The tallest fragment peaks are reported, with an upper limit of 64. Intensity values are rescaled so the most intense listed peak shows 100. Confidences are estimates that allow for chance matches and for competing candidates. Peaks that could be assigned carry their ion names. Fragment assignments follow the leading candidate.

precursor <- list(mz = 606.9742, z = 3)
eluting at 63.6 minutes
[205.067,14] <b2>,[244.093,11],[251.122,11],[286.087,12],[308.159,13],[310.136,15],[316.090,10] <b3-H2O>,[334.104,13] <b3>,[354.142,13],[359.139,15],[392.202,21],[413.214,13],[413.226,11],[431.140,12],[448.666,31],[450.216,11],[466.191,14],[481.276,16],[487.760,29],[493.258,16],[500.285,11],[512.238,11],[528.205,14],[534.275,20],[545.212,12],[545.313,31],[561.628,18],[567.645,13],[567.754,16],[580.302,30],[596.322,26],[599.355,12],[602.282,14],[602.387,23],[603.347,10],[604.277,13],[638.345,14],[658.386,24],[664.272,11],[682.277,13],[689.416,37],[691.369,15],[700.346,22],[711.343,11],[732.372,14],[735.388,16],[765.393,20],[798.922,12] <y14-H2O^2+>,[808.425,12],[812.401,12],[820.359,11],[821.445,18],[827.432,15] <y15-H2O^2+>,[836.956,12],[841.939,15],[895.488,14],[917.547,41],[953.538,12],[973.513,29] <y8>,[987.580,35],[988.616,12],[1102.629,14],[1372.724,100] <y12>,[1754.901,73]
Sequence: M(+15.99)GELTANLHAYIDQVK, probability 90%
Cleavages seen: 4 of 15 | Organism: Flavobacterium johnsoniae | Order not shown by the fragments: M1-G2, T5-L8, H9-K16
Likely interfering peptide: INANLSSVIGVK [z=2] - 413.214 -> b4 | 602.387 -> y6 | 689.416 -> y7 | 987.580 -> y10

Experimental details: The sample derives from Flavobacterium johnsoniae. Recorded for this sample: medium: CYE medium. The protein sample was treated with trypsin for digestion. Acquisition was done on timsTOF Pro.